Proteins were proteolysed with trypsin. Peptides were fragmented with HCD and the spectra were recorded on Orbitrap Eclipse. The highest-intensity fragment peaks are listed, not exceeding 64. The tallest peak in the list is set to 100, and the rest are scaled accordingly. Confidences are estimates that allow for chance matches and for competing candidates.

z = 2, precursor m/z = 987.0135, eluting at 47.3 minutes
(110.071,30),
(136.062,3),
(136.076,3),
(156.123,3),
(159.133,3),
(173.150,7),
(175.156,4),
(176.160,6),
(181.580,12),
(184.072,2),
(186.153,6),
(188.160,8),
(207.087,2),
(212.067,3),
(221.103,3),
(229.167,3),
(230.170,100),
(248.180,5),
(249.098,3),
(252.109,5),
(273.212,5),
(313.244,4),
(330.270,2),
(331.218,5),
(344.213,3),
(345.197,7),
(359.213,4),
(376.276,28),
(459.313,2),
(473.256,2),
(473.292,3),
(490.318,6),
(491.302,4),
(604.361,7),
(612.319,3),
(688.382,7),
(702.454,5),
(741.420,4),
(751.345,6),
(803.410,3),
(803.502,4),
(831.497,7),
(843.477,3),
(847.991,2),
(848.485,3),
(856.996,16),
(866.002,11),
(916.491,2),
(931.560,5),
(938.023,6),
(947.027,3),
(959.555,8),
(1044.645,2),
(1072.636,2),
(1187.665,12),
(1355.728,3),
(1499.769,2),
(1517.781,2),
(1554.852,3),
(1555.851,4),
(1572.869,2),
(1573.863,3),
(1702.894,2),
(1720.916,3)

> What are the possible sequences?
(+229.16)-DK(+229.16)EQIDQS(+79.97)DK(+229.16)
Assignment confidence: 0.99
Other candidates: -

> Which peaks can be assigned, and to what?
376.28: y1
491.30: y2
345.20: b1
702.45: b2
831.50: b3
959.56: b4
1072.64: b5
1187.67: b6
473.29: y2-H2O
688.38: y4-H3PO4
803.41: y5-H3PO4
916.49: y6-H3PO4
1499.77: b9-H3PO4
803.50: a3
931.56: a4
1044.65: a5
938.02: precursor-H3PO4++
230.17: whole tag